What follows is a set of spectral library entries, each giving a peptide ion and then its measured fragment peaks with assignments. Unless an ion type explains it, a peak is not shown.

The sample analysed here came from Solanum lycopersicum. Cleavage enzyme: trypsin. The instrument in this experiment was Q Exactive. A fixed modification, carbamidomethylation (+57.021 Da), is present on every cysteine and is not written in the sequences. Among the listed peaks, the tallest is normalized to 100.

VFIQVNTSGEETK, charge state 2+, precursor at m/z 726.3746
[120.0809:51] imm F
[129.1024:31] y1-H2O
[147.1120:8] y1
[219.1491:77] a2
[228.1349:6] internal QV
[242.1505:28] internal IQ
[247.1438:100] b2
[360.2303:6] b3
[488.2851:7] b4
[537.7592:6] y10-H2O(2+)
[563.2634:7] y5
[650.3021:22] y6
[751.3463:21] y7
[848.3789:7] y8-NH3
[865.3911:55] y8
[947.4374:8] y9-NH3
[964.4603:84] y9
[1075.4978:32] y10-NH3
[1092.5112:52] y10
[1205.5942:31] y11
Match confidence: 99%

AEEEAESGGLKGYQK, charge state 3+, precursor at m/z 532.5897
[129.1023:34] y1-H2O
[130.0860:11] y1-NH3
[136.0754:8] imm Y
[147.1128:28] y1
[173.0922:100] a2
[183.0766:7] b2-H2O
[201.0871:74] b2
[231.0977:19] internal EE-CO
[241.0813:21] internal EE-H2O
[257.1602:4] y2-H2O
[258.1450:7] y2-NH3
[259.0918:17] internal EE
[275.1725:3] y2
[288.1185:3] internal AES
[302.1339:3] a3
[312.1188:10] b3-H2O
[330.1298:8] b3
[469.2588:23] y9(2+)
[495.2579:18] y4
[524.7734:11] y10-H2O(2+)
[569.2999:16] y11(2+)
[623.3516:12] y5
[624.8132:7] y12-H2O(2+)
[633.8216:8] y12(2+)
[689.3361:9] y13-H2O(2+)
[698.3407:4] y13(2+)
[793.4562:3] y7
[850.4783:16] y8
[937.5116:32] y9
[1066.5544:9] y10
[1137.5912:9] y11
Match confidence: 99%

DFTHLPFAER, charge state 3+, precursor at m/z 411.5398
[110.0717:65] imm H
[120.0812:91] imm F
[175.1193:46] y1
[201.0870:8] internal AE
[235.1076:100] a2
[239.1137:46] internal TH
[251.1497:7] internal HL
[304.1624:8] y2
[352.1983:12] internal THL
[375.1995:60] y3
[501.2076:8] b4
[522.2672:35] y4
[614.2947:8] b5
[619.3200:91] y5
[732.4035:27] y6
Match confidence: 99%

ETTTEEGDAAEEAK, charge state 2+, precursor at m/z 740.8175
[130.0865:11] y1-NH3
[203.1029:22] a2
[213.0869:18] b2-H2O
[218.1493:14] y2
[231.0981:20] b2
[347.1921:19] y3
[476.2390:17] y4
[547.2747:23] y5
[618.3110:18] y6
[733.3314:14] y7
[790.3611:100] y8
[919.3973:77] y9
[1030.4261:16] y10-H2O
[1048.4449:57] y10
[1149.4961:45] y11
Match confidence: 99%